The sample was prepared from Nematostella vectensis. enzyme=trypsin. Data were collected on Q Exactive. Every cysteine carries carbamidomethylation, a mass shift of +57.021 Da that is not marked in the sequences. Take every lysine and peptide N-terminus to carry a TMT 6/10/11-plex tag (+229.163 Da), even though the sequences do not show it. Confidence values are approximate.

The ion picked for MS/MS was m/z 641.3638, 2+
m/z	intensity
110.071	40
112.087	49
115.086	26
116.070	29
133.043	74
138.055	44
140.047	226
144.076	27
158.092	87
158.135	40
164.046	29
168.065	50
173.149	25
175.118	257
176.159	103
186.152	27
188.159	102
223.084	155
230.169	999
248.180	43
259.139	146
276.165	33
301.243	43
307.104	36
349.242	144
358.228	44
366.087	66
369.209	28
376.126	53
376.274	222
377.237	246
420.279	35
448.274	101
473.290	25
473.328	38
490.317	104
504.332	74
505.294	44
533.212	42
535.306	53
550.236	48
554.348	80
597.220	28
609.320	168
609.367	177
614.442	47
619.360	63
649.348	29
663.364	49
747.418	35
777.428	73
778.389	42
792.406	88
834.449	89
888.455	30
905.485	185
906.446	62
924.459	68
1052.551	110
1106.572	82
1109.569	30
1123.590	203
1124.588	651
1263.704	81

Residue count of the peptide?
7 residues in total.

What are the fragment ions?
230.17: cleaved tag, 349.24: a1+, 376.27: y1+, 377.24: b1+, 420.28: a2+, 448.27: b2+, 473.29: y2-NH3+, 490.32: y2+, 535.31: b3+, 619.36: y3+, 663.36: b4+, 747.42: y4+, 792.41: b5+, 834.45: y5+, 905.49: y6+, 906.45: b6+

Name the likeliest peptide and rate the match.
FASQENK [99%]

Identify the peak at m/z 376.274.
The identity of the m/z 376.274 peak is y1+: the last residue (K), charge 1+.